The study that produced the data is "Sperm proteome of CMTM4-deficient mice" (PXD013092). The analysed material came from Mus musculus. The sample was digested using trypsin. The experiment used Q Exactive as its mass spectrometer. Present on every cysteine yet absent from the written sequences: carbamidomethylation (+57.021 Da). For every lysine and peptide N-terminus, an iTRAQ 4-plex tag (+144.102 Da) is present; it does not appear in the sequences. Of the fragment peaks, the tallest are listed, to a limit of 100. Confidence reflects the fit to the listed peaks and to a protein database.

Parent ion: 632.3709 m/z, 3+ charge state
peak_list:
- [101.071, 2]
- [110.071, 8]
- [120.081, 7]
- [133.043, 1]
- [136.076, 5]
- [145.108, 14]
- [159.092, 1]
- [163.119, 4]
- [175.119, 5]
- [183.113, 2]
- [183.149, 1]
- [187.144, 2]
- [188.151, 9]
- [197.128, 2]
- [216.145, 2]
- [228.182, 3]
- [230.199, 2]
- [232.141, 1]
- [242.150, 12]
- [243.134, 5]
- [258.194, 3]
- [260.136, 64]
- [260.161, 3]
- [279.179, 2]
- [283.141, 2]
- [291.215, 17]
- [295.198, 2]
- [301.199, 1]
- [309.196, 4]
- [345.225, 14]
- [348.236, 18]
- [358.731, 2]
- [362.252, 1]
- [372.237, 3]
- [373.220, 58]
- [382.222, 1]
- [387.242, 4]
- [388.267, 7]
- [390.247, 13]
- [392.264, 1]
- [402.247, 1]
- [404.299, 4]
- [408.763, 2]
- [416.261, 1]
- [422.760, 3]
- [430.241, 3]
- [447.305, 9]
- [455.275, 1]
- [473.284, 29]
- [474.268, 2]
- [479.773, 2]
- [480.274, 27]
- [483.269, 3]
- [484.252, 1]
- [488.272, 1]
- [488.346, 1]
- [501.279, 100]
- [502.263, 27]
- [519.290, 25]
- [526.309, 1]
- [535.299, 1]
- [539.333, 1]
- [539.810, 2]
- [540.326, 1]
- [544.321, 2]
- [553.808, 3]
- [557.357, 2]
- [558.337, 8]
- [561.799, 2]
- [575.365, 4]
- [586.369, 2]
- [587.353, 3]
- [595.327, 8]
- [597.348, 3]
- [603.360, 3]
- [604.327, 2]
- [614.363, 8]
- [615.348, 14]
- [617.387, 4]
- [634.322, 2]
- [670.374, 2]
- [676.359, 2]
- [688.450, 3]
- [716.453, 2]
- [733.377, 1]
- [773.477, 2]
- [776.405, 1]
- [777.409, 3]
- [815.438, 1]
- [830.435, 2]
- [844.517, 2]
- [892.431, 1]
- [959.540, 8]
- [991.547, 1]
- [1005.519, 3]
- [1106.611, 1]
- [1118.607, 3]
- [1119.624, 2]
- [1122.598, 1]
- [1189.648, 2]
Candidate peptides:
* AKEVGADFTIQVGK, 0.99
Modifications: only the fixed ones
Chemical formula: C77[13C]9H143N20[15N]3O24
Matched intensity: 26%
Precursor neutral mass: 1894.091 Da
Residues the ladder does not order: none
Fragment ions: 101.071 -> Imm-Q; 120.081 -> Imm-F; 145.108 -> whole tag; 188.151 -> a1; 216.145 -> b1; 291.215 -> y1; 309.196 -> b3++; 348.236 -> y2; 358.731 -> b4++; 387.242 -> b5++; 422.760 -> b6++; 447.305 -> y3; 480.274 -> b7++; 488.346 -> b2; 553.808 -> b8++; 557.357 -> y4-H2O; 558.337 -> y4-NH3; 575.365 -> y4; 595.327 -> b9-H2O++; 604.327 -> b9++; 617.387 -> b3; 688.450 -> y5; 716.453 -> b4; 773.477 -> b5; 844.517 -> b6; 959.540 -> b7; 1106.611 -> b8; 1189.648 -> b9-H2O